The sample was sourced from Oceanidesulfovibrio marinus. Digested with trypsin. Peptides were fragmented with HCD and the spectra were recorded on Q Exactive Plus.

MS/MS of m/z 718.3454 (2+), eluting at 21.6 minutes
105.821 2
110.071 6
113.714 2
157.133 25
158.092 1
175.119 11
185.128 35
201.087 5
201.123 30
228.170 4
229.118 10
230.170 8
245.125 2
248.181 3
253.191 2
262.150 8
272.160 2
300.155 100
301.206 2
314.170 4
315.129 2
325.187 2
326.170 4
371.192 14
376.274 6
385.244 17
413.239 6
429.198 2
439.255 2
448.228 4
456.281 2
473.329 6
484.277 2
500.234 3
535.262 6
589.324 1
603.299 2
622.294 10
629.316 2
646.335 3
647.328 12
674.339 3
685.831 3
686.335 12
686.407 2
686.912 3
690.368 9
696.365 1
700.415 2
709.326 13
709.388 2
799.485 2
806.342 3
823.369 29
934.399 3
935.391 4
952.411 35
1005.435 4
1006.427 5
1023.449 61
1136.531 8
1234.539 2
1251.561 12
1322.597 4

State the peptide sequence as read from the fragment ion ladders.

Precursor (2+) at m/z 718.3454: neutral mass 1434.676 Da.

y ladder (C-terminus first), start = water + proton (19.018):
y1 175.119: +156.101 = R
y2 262.150: +87.031 = S
y3 448.228: +186.078 = W
y4 535.262: +87.034 = S
y5 622.294: +87.032 = S
y6 709.326: +87.032 = S
y7 823.369: +114.043 = N
y8 952.411: +129.042 = E
y9 1023.449: +71.038 = A
y10 1136.531: +113.082 = L/I
y11 1251.561: +115.030 = D
y12 1322.597: +71.036 = A
Delta (MH+ - last y): 113.09 = L/I

b ladder as read from the N-terminus, with a proton (1.007) as the base:
b2 185.128: +184.121 = a mass that would fit A + L/I
b3 300.155: +115.027 = D
b4 413.239: +113.084 = L/I
b5 484.277: +71.038 = A

Peptide match LADIAENSSSWSR; calc. mass 1434.674 Da. These steps cannot tell L from I.

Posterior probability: 0.99
Marked peaks: 300.155 [b3]; 1023.449 [y9]; 185.128 [b2]; 952.411 [y8]; 201.123 [int(DI-CO)]; 823.369 [y7]; 157.133 [a2]; 385.244 [a4]; 371.192 [int(ADIA)]; 709.326 [y6]; 1251.561 [y11]; 175.119 [y1]; 229.118 [int(DI)]; 622.294 [y5]; 262.150 [y2]; 1136.531 [y10]; 413.239 [b4]; 535.262 [y4]; 201.087 [int(AE)]; 1006.427 [y9-NH3]; 1322.597 [y12]; 935.391 [y8-NH3]; 448.228 [y3]; 1005.435 [y9-H2O]; 314.170 [int(IAE)]; 934.399 [y8-H2O]; 806.342 [y7-NH3]; 484.277 [b5]; 456.281 [a5]; 1234.539 [y11-NH3]; 429.198 [int(DIAE)]; 272.160 [a3]; 245.125 [y2-NH3]; 315.129 [int(AEN)]; 158.092 [y1-NH3]